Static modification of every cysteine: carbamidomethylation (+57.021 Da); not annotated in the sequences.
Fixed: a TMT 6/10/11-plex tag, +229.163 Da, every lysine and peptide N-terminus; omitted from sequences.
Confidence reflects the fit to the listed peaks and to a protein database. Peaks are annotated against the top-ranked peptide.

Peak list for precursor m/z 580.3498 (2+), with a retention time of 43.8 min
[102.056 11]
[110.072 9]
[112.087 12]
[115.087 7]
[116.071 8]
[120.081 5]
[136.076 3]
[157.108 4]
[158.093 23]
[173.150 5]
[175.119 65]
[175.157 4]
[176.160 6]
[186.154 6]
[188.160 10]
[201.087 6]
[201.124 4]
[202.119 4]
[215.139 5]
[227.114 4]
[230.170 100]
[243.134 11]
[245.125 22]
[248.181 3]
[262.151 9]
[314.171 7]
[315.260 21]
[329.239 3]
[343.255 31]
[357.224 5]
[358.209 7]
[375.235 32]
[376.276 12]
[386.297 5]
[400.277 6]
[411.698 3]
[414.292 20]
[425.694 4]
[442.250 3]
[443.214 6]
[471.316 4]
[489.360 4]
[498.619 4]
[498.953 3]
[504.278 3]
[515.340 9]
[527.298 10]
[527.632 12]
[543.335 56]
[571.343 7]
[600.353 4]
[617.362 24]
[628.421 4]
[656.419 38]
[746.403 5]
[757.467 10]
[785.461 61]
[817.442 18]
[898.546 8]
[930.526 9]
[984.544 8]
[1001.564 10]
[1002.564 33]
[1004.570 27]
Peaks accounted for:
m/z 102.06: imm E
m/z 112.09: imm R-NH3
m/z 157.11: y1-H2O
m/z 158.09: y1-NH3
m/z 175.12: y1
m/z 201.09: int. AE
m/z 201.12: int. IS
m/z 215.14: int. EL-CO
m/z 230.17: cleaved tag
m/z 243.13: int. EL
m/z 245.13: y2-NH3
m/z 262.15: y2
m/z 314.17: int. AEL
m/z 315.26: a1
m/z 343.26: b1
m/z 357.22: y3-H2O
m/z 358.21: y3-NH3
m/z 375.24: y3
m/z 386.30: a2
m/z 414.29: b2
m/z 443.21: int. AELE
m/z 504.28: y4
m/z 515.34: a3
m/z 543.34: b3
m/z 571.34: prec-H2O++
m/z 617.36: y5
m/z 628.42: a4
m/z 656.42: b4
m/z 746.40: y6
m/z 757.47: a5
m/z 785.46: b5
m/z 817.44: y7
m/z 898.55: b6
Leading candidate: LAELEISR
Conf.: 0.99
Mods: only the fixed ones; Elemental formula: C48[13C]4H91N12[15N]O16; Calculated mass: 1158.6811 Da; Share of listed intensity explained: 74%; Observed mass: 1158.685 Da; Order taken from the database: none

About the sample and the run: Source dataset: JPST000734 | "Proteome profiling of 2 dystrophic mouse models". Sample: Mus musculus. Recorded for this sample: strain: C57BL/6 background; material: tibialis anterior muscle; health: mixed: healthy and Duchenne muscular dystrophy models; multiplexed genotypes: wild type, mdx, mdx52 (3 mice each); fraction: IEF fraction 48. The protease here was trypsin. The mass spectrometer used was Q Exactive, with HCD as the fragmentation method.